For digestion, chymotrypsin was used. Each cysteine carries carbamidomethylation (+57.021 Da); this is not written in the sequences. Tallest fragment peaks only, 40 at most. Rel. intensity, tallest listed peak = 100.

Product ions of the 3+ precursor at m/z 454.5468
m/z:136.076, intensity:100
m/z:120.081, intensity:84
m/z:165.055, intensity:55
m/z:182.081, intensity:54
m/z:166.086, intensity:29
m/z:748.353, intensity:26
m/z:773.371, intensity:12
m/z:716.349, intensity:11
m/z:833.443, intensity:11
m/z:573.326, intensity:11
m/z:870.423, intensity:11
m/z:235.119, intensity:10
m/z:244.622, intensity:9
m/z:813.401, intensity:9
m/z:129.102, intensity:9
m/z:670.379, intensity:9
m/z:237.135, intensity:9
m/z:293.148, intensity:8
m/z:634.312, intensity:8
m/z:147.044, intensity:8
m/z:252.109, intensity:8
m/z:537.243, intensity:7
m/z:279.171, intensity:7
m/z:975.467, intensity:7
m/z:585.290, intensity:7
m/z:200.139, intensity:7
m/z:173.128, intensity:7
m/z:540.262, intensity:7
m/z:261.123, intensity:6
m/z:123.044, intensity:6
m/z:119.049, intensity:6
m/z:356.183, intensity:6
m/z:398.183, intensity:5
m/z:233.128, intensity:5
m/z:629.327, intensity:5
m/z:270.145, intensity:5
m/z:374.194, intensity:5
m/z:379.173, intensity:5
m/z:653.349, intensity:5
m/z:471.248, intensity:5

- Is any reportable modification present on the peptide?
  None to report.

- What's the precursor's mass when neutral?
  It is 1360.619 Da, since (m/z − 1.00728) × 3 gives that value.

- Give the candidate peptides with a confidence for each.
  - YPHVHNIDGFY - almost certain, 99%

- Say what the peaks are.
  120.081 = immonium F; 136.076 = immonium Y; 182.081 = y1; 233.128 = a2; 235.119 = PH internal; 237.135 = HV internal; 252.109 = HN internal; 261.123 = b2; 374.194 = HVH internal; 398.183 = b3; 471.248 = PHVH internal; 585.290 = PHVHN internal; 634.312 = b5; 748.353 = b6

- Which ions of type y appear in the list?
  y1.